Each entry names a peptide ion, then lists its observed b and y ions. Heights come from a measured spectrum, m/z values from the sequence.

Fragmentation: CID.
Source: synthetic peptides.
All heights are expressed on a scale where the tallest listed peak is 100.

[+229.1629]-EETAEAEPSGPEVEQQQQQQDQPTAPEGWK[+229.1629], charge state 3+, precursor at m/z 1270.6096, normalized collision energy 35
376.276 -- 2 <y1>
488.255 -- 2 <b2>
557.808 -- 3 <y8++>
562.355 -- 2 <y2>
589.303 -- 3 <b3>
619.377 -- 7 <y3>
660.340 -- 5 <b4>
743.380 -- 1 <y11++>
748.419 -- 1 <y4>
789.383 -- 12 <b5>
807.410 -- 2 <y12++>
845.472 -- 69 <y5>
860.420 -- 18 <b6>
871.439 -- 2 <y13++>
916.509 -- 13 <y6>
935.468 -- 1 <y14++>
989.462 -- 100 <b7>
999.498 -- 3 <y15++>
1017.557 -- 2 <y7>
1063.527 -- 3 <y16++>
1086.515 -- 1 <b8>
1114.609 -- 51 <y8>
1128.048 -- 5 <y17++>
1173.547 -- 10 <b9>
1177.582 -- 2 <y18++>
1230.569 -- 5 <b10>
1242.668 -- 4 <y9>
1290.630 -- 1 <y20++>
1319.141 -- 9 <y21++>
1357.695 -- 6 <y10>
1362.657 -- 1 <y22++>
1411.183 -- 90 <y23++>
1456.664 -- 3 <b12>
1475.704 -- 9 <y24++>
1485.754 -- 3 <y11>
1511.223 -- 6 <y25++>
1555.733 -- 8 <b13>
1575.744 -- 3 <y26++>
1613.812 -- 1 <y12>
1661.787 -- 1 <y28++>
1684.775 -- 5 <b14>
1812.834 -- 2 <b15>
1940.892 -- 3 <b16>

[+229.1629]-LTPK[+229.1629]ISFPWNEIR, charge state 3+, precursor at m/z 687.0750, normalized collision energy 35
288.203 -- 32 <y2>
343.254 -- 23 <b1>
407.714 -- 2 <y6++>
417.246 -- 4 <y3>
444.302 -- 25 <b2>
449.810 -- 20 <b4++>
481.248 -- 1 <y7++>
506.352 -- 33 <b5++>
531.289 -- 4 <y4>
549.868 -- 49 <b6++>
623.402 -- 100 <b7++>
671.929 -- 12 <b8++>
717.368 -- 6 <y5>
759.935 -- 6 <y10++>
764.968 -- 17 <b9++>
808.462 -- 94 <y11++>
814.421 -- 48 <y6>
821.990 -- 36 <b10++>
858.985 -- 42 <y12++>
886.511 -- 98 <b11++>
898.613 -- 1 <b4>
943.053 -- 54 <b12++>
961.489 -- 14 <y7>
1011.697 -- 2 <b5>
1048.521 -- 19 <y8>
1098.729 -- 1 <b6>
1161.605 -- 6 <y9>
1245.797 -- 5 <b7>
1615.916 -- 2 <y11>

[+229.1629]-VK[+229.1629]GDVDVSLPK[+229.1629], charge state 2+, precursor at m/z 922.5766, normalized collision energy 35
329.239 -- 2 <b1>
376.276 -- 19 <y1>
386.760 -- 1 <y5++>
473.328 -- 100 <y2>
536.824 -- 9 <b6++>
586.413 -- 11 <y3>
629.874 -- 7 <b8++>
673.445 -- 13 <y4>
686.497 -- 16 <b2>
734.942 -- 4 <b10++>
743.518 -- 2 <b3>
758.461 -- 17 <y10++>
772.513 -- 71 <y5>
858.545 -- 58 <b4>
887.540 -- 8 <y6>
957.613 -- 7 <b5>
986.608 -- 28 <y7>
1072.640 -- 92 <b6>
1101.635 -- 3 <y8>
1158.657 -- 13 <y9>
1171.709 -- 16 <b7>
1258.741 -- 20 <b8>
1371.825 -- 63 <b9>
1468.878 -- 7 <b10>
1515.915 -- 8 <y10>

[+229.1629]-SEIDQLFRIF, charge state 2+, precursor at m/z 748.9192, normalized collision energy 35
317.202 -- 2 <b1>
435.271 -- 1 <y3>
446.245 -- 15 <b2>
559.329 -- 9 <b3>
582.340 -- 3 <y4>
609.838 -- 39 <b8++>
666.380 -- 32 <b9++>
674.356 -- 100 <b4>
695.424 -- 5 <y5>
802.414 -- 9 <b5>
823.482 -- 88 <y6>
915.498 -- 7 <b6>
938.509 -- 12 <y7>
1051.594 -- 7 <y8>
1062.567 -- 3 <b7>
1180.636 -- 2 <y9>

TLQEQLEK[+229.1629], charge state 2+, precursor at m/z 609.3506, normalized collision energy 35
215.139 -- 5 <b2>
343.198 -- 10 <b3>
373.734 -- 1 <y4++>
376.276 -- 70 <y1>
438.255 -- 2 <y5++>
472.240 -- 19 <b4>
502.285 -- 89 <y6++>
505.318 -- 100 <y2>
558.827 -- 5 <y7++>
600.299 -- 87 <b5>
618.402 -- 54 <y3>
713.383 -- 47 <b6>
746.461 -- 27 <y4>
842.425 -- 27 <b7>
875.504 -- 34 <y5>
1003.562 -- 7 <y6>

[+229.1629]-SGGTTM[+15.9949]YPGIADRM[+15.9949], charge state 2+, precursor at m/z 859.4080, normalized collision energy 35
317.202 -- 11 <b1>
322.154 -- 50 <y2>
374.224 -- 6 <b2>
431.245 -- 11 <b3>
437.181 -- 6 <y3>
508.218 -- 11 <y4>
532.293 -- 17 <b4>
633.341 -- 22 <b5>
775.377 -- 67 <y7>
776.885 -- 78 <b13++>
780.376 -- 39 <b6>
938.440 -- 28 <y8>
943.439 -- 83 <b7>
1085.475 -- 6 <y9>
1097.513 -- 6 <b9>
1186.523 -- 6 <y10>
1210.598 -- 33 <b10>
1281.635 -- 17 <b11>
1344.592 -- 6 <y12>
1396.662 -- 100 <b12>
1401.614 -- 17 <y13>

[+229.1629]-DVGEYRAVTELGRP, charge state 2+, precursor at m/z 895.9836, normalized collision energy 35
345.197 -- 4 <b1>
442.277 -- 5 <y4>
444.266 -- 1 <b2>
581.322 -- 8 <y10++>
630.330 -- 6 <b4>
672.367 -- 1 <y6>
674.354 -- 1 <y12++>
675.349 -- 14 <b10++>
723.889 -- 100 <y13++>
731.891 -- 1 <b11++>
760.401 -- 2 <b12++>
771.436 -- 1 <y7>
793.393 -- 1 <b5>
838.452 -- 30 <b13++>
842.473 -- 4 <y8>
949.494 -- 1 <b6>
1161.637 -- 4 <y10>
1349.690 -- 5 <b10>
1446.770 -- 2 <y13>
1519.795 -- 1 <b12>

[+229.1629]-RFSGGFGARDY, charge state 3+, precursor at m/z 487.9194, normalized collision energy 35
182.081 -- 12 <y1>
297.108 -- 25 <y2>
364.672 -- 12 <y6++>
421.693 -- 12 <y8++>
441.245 -- 12 <b6++>
453.209 -- 12 <y3>
469.756 -- 38 <b7++>
505.274 -- 63 <b8++>
524.246 -- 12 <y4>
581.268 -- 100 <y5>
640.839 -- 38 <b10++>
728.336 -- 12 <y6>